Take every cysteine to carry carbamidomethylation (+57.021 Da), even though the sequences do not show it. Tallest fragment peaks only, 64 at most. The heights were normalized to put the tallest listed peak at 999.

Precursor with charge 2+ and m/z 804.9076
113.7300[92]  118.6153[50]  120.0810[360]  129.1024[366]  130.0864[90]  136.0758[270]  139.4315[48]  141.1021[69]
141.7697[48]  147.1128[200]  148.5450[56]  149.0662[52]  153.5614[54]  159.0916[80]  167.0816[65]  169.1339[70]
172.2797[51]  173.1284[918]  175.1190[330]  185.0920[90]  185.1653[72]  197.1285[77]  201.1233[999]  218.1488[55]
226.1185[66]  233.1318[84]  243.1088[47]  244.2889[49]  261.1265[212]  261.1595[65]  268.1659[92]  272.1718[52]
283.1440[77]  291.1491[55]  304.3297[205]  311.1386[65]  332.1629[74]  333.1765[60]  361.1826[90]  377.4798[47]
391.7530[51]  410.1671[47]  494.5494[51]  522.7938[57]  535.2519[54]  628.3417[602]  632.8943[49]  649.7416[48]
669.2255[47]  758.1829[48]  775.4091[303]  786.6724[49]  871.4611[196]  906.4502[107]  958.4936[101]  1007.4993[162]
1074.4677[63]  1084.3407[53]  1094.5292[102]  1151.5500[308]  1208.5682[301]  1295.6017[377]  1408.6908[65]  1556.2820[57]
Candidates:
- TVLSGGSTMFPGIADR 99%
Chemical formula: C69H113N19O23S | Calculated mass: 1607.7977 Da | Precursor error: +1.8 ppm | Share of listed intensity explained: 56% | Backbone bonds with an ion: 11 of 15 | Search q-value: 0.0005 | Observed mass: 1607.801 Da | Cleavage: one end was not made by the enzyme
Labelled peaks: 120.0810 [imm(F)] | 173.1284 [a2+] | 175.1190 [y1+] | 201.1233 [b2+] | 268.1659 [internal PGI] | 361.1826 [y3+] | 628.3417 [y6+] | 775.4091 [y7+] | 906.4502 [y8+] | 1007.4993 [y9+] | 1094.5292 [y10+] | 1151.5500 [y11+] | 1208.5682 [y12+] | 1295.6017 [y13+] | 1408.6908 [y14+]

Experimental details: The digesting enzyme was trypsin. These spectra were measured on Q Exactive.